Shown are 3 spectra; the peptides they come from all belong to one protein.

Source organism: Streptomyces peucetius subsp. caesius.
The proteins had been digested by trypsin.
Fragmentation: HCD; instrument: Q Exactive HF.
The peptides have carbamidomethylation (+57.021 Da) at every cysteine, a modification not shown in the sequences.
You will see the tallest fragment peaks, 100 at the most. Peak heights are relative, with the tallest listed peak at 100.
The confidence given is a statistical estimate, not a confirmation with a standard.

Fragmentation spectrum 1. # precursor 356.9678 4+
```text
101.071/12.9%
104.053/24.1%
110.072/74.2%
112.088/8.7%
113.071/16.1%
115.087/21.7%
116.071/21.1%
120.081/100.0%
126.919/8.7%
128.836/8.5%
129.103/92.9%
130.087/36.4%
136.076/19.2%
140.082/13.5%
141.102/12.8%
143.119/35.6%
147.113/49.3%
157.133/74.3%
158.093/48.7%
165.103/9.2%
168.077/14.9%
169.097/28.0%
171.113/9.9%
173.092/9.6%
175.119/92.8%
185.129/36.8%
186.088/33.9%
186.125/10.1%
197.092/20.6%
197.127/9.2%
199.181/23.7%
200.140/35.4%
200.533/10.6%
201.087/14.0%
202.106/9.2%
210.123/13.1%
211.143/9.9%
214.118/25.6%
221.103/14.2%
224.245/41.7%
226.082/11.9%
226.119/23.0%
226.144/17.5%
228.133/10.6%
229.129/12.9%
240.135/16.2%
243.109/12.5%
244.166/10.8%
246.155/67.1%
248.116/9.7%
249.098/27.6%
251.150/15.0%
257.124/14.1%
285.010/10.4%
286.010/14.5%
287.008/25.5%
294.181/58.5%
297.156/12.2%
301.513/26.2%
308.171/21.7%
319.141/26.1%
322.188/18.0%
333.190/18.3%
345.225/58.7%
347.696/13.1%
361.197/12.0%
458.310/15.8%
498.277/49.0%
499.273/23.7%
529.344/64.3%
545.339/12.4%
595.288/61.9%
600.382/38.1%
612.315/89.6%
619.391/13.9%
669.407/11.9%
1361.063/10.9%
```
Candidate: GIHVVIHPQVVAR
Probability: 0.99
Interpreted peaks: 101.071: imm Q, 110.072: imm H, 112.088: imm R-NH3, 143.119: a2, 158.093: y1-NH3, 171.113: b2, 175.119: y1, 229.129: y2-NH3, 246.155: y2, 308.171: b3, 345.225: y3, 619.391: b6, 669.407: y6

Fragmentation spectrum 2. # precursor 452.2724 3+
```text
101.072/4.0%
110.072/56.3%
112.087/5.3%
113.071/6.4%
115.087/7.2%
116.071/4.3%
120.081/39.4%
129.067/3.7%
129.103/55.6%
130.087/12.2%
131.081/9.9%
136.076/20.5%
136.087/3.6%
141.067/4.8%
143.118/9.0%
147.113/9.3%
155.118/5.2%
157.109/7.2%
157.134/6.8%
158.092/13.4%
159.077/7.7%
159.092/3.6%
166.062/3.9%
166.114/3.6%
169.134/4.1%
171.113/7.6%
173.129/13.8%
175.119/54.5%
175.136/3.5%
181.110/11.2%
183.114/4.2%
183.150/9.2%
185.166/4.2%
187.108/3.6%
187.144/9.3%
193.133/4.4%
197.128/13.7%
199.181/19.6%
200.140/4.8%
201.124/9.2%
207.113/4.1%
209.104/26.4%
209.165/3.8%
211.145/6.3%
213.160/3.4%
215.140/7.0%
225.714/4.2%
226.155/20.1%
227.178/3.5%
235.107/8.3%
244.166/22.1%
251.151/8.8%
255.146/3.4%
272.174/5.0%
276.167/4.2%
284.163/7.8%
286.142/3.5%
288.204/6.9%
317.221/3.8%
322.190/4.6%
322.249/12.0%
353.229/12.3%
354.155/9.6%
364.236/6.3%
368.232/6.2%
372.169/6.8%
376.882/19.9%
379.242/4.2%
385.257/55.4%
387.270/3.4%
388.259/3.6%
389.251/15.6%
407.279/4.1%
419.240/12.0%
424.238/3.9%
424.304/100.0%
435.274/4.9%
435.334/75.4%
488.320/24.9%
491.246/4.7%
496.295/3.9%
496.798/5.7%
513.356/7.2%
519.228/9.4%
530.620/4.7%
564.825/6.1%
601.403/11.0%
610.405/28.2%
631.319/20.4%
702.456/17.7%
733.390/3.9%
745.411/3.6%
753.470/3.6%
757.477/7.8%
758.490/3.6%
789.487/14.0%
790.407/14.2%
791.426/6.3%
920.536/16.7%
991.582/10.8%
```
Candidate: LLHAYFPKPLR
Probability: 0.99
Interpreted peaks: 110.072: imm H, 112.087: imm R-NH3, 120.081: imm F, 136.076: imm Y, 157.109: y1-H2O, 158.092: y1-NH3, 175.119: y1, 193.133: y3++, 199.181: a2, 209.165: b2-H2O, 227.178: b2, 288.204: y2, 322.190: LHA internal, 364.236: b3, 368.232: y3-NH3, 372.169: HAY internal, 376.882: y9+++, 379.242: y6++, 385.257: y3, 407.279: a4, 435.274: b4, 496.295: y8++, 513.356: y4, 564.825: y9++, 610.405: y5, 745.411: b6, 757.477: y6, 920.536: y7, 991.582: y8

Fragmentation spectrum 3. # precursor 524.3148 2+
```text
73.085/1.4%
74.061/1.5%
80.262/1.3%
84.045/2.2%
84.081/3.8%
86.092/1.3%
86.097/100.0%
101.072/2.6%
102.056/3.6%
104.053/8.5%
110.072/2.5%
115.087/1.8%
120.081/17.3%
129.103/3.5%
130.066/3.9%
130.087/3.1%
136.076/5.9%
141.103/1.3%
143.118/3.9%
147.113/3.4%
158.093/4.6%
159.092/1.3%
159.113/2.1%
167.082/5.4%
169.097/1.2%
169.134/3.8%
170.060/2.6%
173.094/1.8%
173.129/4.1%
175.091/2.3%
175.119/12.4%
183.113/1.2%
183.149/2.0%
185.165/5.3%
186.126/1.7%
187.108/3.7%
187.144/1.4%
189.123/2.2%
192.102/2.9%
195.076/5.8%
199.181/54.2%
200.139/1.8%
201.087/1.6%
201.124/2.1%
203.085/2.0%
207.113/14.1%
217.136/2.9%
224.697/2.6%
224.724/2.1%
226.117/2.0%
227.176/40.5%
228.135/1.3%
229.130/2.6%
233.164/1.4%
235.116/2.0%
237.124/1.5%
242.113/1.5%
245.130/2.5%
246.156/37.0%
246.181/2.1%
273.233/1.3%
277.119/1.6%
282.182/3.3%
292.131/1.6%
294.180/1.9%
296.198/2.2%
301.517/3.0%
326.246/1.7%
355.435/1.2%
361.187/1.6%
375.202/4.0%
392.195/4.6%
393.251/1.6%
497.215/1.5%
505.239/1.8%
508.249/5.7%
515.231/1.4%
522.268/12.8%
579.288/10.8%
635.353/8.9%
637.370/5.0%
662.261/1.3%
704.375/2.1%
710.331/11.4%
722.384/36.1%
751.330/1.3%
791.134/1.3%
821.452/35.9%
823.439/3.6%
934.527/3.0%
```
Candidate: LLVSLFEAR
Probability: 0.99
Interpreted peaks: 84.045: imm E-H2O, 86.097: imm L/I, 102.056: imm E, 120.081: imm F, 158.093: y1-NH3, 159.113: VS-CO internal, 169.097: VS-H2O internal, 173.094: EA-CO internal, 173.129: SL-CO internal, 175.119: y1, 183.113: SL-H2O internal, 187.108: VS internal, 199.181: a2, 201.087: EA internal, 201.124: SL internal, 227.176: b2, 229.130: y2-NH3, 246.156: y2, 277.119: FE internal, 326.246: b3, 375.202: y3, 505.239: y4-NH3, 522.268: y4, 635.353: y5, 704.375: y6-H2O, 722.384: y6, 821.452: y7
Further peaks fit a co-eluting peptide: SFGSTAEAIMAFDAR, charge 3, m/z 525.25; its peaks: 292.131: b3, 508.249: y4, 579.288: y5, 710.331: y6, 751.330: b8

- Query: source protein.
  NAD-glutamate dehydrogenase (OGH68_13615, A0ABY6I991).